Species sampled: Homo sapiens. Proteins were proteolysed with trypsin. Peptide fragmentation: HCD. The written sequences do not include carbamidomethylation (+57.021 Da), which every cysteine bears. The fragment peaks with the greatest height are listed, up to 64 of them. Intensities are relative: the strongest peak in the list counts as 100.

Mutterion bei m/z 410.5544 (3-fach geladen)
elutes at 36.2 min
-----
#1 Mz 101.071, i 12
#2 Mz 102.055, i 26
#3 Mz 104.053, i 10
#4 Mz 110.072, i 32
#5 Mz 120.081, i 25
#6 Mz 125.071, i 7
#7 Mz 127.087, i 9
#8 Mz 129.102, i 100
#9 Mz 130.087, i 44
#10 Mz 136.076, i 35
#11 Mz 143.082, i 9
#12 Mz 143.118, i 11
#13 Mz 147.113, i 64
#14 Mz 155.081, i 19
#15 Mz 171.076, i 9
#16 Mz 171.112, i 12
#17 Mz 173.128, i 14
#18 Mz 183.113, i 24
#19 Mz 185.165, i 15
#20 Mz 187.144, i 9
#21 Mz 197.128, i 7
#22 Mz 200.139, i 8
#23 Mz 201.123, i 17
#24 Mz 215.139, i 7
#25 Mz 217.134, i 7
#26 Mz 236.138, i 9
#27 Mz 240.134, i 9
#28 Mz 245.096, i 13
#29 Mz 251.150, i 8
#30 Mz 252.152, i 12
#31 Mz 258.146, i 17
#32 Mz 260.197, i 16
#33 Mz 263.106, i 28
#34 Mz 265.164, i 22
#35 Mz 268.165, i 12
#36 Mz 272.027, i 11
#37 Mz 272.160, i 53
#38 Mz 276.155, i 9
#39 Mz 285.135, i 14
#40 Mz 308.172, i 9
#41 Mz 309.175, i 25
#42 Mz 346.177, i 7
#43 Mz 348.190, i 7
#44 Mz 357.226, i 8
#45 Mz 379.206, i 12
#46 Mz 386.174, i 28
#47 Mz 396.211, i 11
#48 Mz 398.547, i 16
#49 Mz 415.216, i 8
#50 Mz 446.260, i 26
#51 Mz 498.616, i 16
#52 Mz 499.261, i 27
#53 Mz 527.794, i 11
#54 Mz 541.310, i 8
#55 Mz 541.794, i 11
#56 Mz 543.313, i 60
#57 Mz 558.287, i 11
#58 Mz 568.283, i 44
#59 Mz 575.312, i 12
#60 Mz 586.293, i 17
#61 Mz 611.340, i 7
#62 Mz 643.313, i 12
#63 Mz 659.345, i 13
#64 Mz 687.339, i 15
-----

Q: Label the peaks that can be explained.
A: y1 +K = 147.113, y2 +E = 276.155, y4 +GL = 446.260, y5 +P = 543.313, y5²⁺ = 272.160, b3 +NRD = 386.174, b4 +L = 499.261, b5 +S = 586.293, b6 +T = 687.339, y1-H2O = 129.102, y1-NH3 = 130.087, y2-H2O = 258.146, b5-H2O = 568.283, b5-NH3²⁺ = 285.135, a6 = 659.345, internal PGL = 268.165, immonium E = 102.055

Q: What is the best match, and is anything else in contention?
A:
#1 NRDLSTPGLEK	confident, 99%

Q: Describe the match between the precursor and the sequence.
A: The calculated m/z equals 410.5543; accordingly, the error equals +0.2 ppm.

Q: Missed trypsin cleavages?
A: 1 skipped, after R2.